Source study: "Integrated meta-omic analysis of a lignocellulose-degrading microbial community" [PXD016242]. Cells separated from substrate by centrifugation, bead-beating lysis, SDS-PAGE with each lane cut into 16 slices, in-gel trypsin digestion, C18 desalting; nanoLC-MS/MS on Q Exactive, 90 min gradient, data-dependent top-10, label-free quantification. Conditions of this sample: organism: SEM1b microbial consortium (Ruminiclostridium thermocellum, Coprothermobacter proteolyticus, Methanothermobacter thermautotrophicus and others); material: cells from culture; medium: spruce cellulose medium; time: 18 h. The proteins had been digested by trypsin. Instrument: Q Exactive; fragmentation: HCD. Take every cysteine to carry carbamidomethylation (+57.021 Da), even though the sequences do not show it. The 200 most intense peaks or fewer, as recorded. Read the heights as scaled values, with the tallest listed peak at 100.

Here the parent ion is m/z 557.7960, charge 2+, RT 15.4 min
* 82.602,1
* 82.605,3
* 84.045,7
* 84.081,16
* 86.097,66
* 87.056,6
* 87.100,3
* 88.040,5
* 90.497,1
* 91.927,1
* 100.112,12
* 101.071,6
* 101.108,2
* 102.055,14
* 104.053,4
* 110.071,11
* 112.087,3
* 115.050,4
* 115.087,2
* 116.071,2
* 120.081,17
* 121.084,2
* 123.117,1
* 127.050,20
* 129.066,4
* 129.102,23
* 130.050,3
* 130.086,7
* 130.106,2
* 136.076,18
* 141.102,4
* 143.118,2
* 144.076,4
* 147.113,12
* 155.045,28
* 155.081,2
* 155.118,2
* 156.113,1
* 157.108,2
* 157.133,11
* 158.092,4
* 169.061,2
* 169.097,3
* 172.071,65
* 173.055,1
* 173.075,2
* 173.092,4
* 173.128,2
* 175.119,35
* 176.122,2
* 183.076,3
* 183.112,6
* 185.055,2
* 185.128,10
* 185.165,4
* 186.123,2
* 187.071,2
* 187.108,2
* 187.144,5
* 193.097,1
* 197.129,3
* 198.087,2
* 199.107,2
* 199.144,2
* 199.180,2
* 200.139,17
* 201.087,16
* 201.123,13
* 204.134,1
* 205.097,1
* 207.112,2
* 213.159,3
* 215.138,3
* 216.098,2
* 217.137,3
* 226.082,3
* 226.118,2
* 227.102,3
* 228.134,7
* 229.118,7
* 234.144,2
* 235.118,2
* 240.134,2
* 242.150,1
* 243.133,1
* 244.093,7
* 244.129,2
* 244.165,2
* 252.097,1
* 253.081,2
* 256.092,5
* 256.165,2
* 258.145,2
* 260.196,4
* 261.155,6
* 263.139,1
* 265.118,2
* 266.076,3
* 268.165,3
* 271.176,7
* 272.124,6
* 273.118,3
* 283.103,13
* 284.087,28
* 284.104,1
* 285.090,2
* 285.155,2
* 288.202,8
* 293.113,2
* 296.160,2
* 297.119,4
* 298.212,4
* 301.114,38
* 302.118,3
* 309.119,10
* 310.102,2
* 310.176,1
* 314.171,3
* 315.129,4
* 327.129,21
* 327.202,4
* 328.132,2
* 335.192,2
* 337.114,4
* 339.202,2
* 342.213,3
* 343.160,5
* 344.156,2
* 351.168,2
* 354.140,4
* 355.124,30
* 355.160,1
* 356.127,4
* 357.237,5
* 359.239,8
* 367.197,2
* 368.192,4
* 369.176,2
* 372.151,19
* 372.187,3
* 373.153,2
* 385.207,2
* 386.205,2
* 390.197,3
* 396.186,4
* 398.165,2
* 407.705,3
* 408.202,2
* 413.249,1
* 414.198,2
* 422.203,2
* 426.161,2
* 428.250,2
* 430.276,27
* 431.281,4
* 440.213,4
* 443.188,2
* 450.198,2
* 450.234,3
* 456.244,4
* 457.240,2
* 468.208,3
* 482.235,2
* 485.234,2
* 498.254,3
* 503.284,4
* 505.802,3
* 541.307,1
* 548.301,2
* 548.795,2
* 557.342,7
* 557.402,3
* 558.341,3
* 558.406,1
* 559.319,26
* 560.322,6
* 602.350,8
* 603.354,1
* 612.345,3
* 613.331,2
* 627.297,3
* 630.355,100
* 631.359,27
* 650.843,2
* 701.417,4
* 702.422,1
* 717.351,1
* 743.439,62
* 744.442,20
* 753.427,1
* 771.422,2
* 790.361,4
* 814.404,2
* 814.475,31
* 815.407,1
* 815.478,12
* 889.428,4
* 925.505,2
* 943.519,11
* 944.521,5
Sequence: GNEAIAEAALR (prob. 95%)
Molecular formula: C46H79N15O17 | Calculated mass: 1113.5778 Da | Mass error: -0.3 ppm | Intensity explained: 60% | Cleavages seen: 8 of 10 | Neutral mass: 1113.577 Da | Order not shown by the fragments: G1-N2, A6-E7
Assigned peaks:
630.355  y6
86.097  L/I immonium
172.071  b2
743.439  y7
301.114  b3
175.119  y1
814.475  y8
355.124  b4-NH3
155.045  b2-NH3
284.087  b3-NH3
430.276  y4
631.359  y6 M+1
744.442  y7 M+1
372.151  b4
201.087  internal-EA
102.055  E immonium
283.103  b3-H2O
815.478  y8 M+1
157.133  internal-AI-CO
943.519  y9
185.128  internal-AI
288.202  y2
359.239  y3
84.045  E-H2O immonium
244.093  internal-NE
271.176  y2-NH3
87.056  N immonium
272.124  internal-AEA
944.521  y9 M+1
343.160  internal-AEAA
431.281  y4 M+1
158.092  y1-NH3
356.127  b4-NH3 M+1
315.129  internal-NEA
173.092  internal-EA-CO
354.140  b4-H2O
144.076  a2
297.119  internal-NEA-H2O
183.076  internal-EA-H2O
302.118  b3 M+1
273.118  a3
112.087  R-NH3 immonium
87.100  L/I immonium M+1
468.208  b5-NH3
612.345  y6-H2O
342.213  y3-NH3
226.082  internal-NE-H2O
314.171  internal-EAI
173.075  b2 M+1
285.090  b3-NH3 M+1
344.156  a4
296.160  internal-EAI-H2O
385.207  internal-EAIA
457.240  a5
485.234  b5
216.098  internal-NE-CO
373.153  b4 M+1
613.331  y6-NH3
256.165  internal-AIA
157.108  y1-H2O
925.505  y9-H2O
548.795  p-H2O²⁺
176.122  y1 M+1
541.307  y5-H2O
284.104  b3-H2O M+1
413.249  y4-NH3